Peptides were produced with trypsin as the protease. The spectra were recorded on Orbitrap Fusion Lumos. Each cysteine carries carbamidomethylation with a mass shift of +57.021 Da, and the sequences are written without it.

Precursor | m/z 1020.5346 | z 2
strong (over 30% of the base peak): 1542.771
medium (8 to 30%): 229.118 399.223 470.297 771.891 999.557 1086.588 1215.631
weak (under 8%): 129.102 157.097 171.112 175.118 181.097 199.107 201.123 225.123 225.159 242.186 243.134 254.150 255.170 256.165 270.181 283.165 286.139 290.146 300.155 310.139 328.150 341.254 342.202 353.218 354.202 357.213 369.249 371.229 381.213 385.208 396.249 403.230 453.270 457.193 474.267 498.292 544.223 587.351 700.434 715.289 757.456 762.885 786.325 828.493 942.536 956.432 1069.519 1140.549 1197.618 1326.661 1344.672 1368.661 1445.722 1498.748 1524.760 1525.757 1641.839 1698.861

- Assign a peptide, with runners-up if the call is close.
  VELGVPTEESGNAGLLAIDR (prob. 0.99)

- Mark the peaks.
  175.12,y1+
290.15,y2+
403.23,y3+
474.27,y4+
587.35,y5+
700.43,y6+
757.46,y7+
828.49,y8+
942.54,y9+
999.56,y10+
1086.59,y11+
1215.63,y12+
1344.67,y13+
1445.72,y14+
1542.77,y15+
771.89,y15++
1641.84,y16+
1698.86,y17+
229.12,b2+
342.20,b3+
399.22,b4+
498.29,b5+
1197.62,y12-H2O+
1326.66,y13-H2O+
1524.76,y15-H2O+
1525.76,y15-NH3+
762.89,y15-H2O++
381.21,b4-H2O+
201.12,a2+
371.23,a4+
470.30,a5+
129.10,internal GV-CO
157.10,internal GV
171.11,internal LG
181.10,internal PT-H2O
199.11,internal PT
225.12,internal EL-H2O
243.13,internal EL
254.15,internal GVP
270.18,internal LGV
300.16,internal ELG
310.14,internal PTE-H2O
328.15,internal PTE
457.19,internal PTEE
544.22,internal PTEES

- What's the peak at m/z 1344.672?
  mz=1344.672; ion=y13+; description=the last 13 residues (EESGNAGLLAIDR), charge 1+

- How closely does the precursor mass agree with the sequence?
  Compared with the calculated m/z (1020.5340), the error amounts to +0.6 ppm.

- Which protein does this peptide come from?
  4-hydroxythreonine-4-phosphate dehydrogenase (CTI18_00200, A0A246ET12), residues 87 to 106; number of other genes with the same peptide: 7.

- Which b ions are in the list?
  b2, b3, b4 and b5.